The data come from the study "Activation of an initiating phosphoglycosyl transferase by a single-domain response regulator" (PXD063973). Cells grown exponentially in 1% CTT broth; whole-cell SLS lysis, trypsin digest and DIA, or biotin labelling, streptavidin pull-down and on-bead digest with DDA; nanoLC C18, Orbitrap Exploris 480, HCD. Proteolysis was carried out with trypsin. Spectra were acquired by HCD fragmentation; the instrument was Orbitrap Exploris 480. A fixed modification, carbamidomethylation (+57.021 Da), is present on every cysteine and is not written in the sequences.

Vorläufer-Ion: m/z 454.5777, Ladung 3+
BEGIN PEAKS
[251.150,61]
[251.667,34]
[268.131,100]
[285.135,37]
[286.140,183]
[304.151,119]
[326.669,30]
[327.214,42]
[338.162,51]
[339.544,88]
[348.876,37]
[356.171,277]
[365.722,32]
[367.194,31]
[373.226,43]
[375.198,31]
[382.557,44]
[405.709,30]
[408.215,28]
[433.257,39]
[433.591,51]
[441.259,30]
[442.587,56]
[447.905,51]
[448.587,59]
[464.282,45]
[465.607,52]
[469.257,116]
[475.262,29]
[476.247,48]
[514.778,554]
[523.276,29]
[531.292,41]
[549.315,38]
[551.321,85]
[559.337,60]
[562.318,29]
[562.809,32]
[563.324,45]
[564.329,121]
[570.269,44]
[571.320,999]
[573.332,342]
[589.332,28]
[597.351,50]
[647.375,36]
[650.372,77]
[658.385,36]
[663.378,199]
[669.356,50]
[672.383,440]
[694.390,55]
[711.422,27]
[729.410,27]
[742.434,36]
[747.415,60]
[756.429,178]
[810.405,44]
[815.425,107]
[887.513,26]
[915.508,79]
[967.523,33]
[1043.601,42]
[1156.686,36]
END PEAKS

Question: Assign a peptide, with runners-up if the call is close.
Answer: GYLGRPELTAER
P(correct): 99%
Other possibilities: none in contention

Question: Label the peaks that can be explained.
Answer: y3 at 375.20, y4 at 476.25, y5 at 589.33, y7 at 815.43, y7++ at 408.22, y9++ at 514.78, y10++ at 571.32, y10-H2O++ at 562.32, y10-NH3++ at 562.81, internal LGR at 327.21
Probable second peptide in the scan: AFHLKPRPPTPTPAPTS, 4+, precursor 454.50. Ions: y3 at 304.15, b3 at 356.17, b4 at 469.26, b5 at 597.35